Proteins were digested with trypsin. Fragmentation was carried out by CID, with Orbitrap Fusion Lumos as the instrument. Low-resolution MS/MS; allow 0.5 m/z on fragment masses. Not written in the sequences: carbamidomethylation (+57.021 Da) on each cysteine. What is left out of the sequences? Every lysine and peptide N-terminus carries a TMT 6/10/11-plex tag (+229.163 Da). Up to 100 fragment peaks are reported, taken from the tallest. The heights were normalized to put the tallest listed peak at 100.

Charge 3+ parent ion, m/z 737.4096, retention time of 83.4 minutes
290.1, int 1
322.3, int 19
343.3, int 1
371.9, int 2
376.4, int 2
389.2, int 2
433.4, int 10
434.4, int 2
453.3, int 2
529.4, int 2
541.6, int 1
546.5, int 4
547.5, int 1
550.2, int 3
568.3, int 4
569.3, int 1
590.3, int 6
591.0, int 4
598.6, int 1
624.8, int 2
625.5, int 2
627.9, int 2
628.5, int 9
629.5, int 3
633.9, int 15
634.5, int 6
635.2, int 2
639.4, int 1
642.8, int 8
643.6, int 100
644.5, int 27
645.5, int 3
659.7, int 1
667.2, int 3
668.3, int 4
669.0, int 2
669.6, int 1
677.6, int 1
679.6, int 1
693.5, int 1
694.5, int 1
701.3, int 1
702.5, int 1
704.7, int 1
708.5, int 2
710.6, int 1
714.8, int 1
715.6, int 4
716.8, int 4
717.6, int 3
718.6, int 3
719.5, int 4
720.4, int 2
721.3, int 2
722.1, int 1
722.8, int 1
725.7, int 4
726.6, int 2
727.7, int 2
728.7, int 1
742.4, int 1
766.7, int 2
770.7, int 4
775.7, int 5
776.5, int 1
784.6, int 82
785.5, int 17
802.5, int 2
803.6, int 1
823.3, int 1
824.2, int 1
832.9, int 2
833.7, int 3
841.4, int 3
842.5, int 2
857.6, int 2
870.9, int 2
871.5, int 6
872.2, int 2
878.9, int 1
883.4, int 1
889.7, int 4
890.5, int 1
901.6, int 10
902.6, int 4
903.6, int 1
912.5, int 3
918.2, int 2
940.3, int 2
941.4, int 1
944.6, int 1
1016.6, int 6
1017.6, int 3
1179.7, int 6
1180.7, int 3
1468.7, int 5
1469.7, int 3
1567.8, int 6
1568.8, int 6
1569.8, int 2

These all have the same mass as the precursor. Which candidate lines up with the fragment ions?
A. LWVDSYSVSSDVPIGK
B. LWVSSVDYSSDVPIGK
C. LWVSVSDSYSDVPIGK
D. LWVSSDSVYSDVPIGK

Answer: B
Per candidate, the matched b and y ions number 16 for A, 21 for B, 18 for C and 18 for D.

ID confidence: firm
Annotated peaks: 433.4 is y2 | 546.5 is y3 | 643.6 is y4 | 322.3 is y4++ | 857.6 is y6 | 628.5 is b3 | 715.6 is b4 | 901.6 is b6 | 1016.6 is b7 | 1179.7 is b8 | 590.3 is b8++ | 633.9 is b9++ | 1468.7 is b11 | 1567.8 is b12 | 784.6 is b12++ | 889.7 is b14++ | 918.2 is b15++ | 434.4 is y2 13C | 547.5 is y3 13C | 629.5 is b3 13C | 644.5 is y4 13C | 902.6 is b6 13C | 1017.6 is b7 13C | 1180.7 is b8 13C | 1469.7 is b11 13C | 1568.8 is b12 13C